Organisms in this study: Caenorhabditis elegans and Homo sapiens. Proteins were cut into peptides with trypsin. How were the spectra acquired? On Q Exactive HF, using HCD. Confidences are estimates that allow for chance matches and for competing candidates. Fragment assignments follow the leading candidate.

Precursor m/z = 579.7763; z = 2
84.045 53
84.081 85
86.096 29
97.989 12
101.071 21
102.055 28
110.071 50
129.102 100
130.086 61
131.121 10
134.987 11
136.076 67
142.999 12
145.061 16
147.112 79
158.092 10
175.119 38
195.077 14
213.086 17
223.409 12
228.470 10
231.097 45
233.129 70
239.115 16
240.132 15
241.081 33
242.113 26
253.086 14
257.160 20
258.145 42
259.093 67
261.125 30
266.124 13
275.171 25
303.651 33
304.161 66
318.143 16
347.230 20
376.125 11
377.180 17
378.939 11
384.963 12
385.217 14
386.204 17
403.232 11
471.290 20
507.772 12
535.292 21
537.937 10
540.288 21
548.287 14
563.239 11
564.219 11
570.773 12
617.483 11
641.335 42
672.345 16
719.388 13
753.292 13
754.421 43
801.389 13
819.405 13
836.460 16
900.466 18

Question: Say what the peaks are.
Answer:
y1: 147.112
y2: 275.171
y4: 535.292
y5: 672.345
y6: 801.389
y7: 900.466
b2: 259.093
y1-18: 129.102
y1-17: 130.086
y2-18: 257.160
y2-17: 258.145
y4-64: 471.290
y7-64: 836.460
b2-18: 241.081
b6-18: 753.292
a1: 102.055
a2: 231.097
precursor-18^2+: 570.773
imm. E-18: 84.045
imm. K-17: 84.081
imm. L/I: 86.096
imm. Q: 101.071
imm. H: 110.071

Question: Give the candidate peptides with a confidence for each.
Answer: EEVEHM(ox)IQK (confidence 99%)

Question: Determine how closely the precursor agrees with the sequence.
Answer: Theoretical m/z 579.7766; mass error -0.5 ppm.

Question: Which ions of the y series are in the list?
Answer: y1, y2, y4, y5, y6 and y7.

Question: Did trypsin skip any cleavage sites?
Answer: No, none.